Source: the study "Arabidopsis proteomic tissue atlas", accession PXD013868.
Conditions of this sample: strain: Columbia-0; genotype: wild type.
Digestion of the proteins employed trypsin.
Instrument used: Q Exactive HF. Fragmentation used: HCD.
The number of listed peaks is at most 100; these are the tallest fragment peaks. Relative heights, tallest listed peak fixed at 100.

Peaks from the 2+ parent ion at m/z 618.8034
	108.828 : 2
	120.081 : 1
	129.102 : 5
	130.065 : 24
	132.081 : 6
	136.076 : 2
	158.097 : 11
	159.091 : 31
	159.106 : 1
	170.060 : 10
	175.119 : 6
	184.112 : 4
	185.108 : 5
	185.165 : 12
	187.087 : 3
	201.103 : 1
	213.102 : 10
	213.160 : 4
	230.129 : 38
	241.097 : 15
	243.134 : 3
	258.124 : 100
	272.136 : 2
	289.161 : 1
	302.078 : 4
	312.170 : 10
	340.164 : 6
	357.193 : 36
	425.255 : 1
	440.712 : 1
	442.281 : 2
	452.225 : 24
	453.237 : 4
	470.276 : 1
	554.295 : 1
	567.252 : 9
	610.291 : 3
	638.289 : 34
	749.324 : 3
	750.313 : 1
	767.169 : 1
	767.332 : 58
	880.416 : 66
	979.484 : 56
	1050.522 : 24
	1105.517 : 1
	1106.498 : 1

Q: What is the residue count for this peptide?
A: It has 10 residues.

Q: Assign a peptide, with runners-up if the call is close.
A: {"WAVIEADYNR": "99%"}

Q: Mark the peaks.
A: 258.124 b2; 880.416 y7; 767.332 y6; 979.484 y8; 230.129 a2; 357.193 b3; 638.289 y5; 159.091 W immonium; 1050.522 y9; 452.225 y3; 185.165 int VI-CO; 567.252 y4; 175.119 y1; 213.160 int VI; 749.324 y6-H2O; 243.134 int IE; 610.291 prec-NH3(2+); 442.281 a4; 136.076 Y immonium; 272.136 y2-NH3; 289.161 y2; 470.276 b4; 440.712 y7(2+); 750.313 y6-NH3